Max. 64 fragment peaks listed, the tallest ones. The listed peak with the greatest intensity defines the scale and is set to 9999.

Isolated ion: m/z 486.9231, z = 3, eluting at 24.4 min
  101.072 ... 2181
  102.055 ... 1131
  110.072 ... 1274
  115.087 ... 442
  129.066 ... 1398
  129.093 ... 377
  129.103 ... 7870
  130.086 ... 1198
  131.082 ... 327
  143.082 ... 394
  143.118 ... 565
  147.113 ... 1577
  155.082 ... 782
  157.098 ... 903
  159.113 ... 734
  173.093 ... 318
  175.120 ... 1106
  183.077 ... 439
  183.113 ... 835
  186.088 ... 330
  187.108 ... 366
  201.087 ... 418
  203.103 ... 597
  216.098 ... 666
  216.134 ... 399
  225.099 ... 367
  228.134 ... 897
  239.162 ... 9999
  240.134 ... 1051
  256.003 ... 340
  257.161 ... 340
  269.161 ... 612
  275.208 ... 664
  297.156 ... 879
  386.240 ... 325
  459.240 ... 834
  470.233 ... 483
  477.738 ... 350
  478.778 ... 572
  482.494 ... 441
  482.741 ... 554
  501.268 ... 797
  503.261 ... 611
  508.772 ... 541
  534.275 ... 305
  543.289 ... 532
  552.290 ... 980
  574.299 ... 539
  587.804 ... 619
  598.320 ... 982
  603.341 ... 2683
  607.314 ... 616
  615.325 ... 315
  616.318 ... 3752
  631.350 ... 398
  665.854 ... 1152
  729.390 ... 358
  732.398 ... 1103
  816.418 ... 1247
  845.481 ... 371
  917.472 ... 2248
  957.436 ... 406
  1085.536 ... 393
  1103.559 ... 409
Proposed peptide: GAVGASVTSSTHEKK, 0.99
Modifications: none; Elemental formula: C60H103N19O23; Calculated mass: 1457.7474 Da; Matched intensity: 48%; Cleavages seen: 10 of 14; Observed mass: 1457.747 Da
Assigned peaks: 129.103 y1-H2O, 616.318 y12^2, 917.472 y8, 101.072 a2, 147.113 y1, 129.066 b2, 110.072 immonium H, 816.418 y7, 130.086 y1-NH3, 665.854 y13^2, 102.055 immonium E, 552.290 y10^2, 228.134 b3, 459.240 y8^2, 216.098 internal-GAS, 275.208 y2, 587.804 y11^2, 607.314 y12-H2O^2, 508.772 y9^2, 543.289 y10-H2O^2, 729.390 y6, 386.240 y3-H2O

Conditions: Organisms in this study: Homo sapiens and Mus musculus. The protease used was trypsin. Instrument for these spectra: Q Exactive.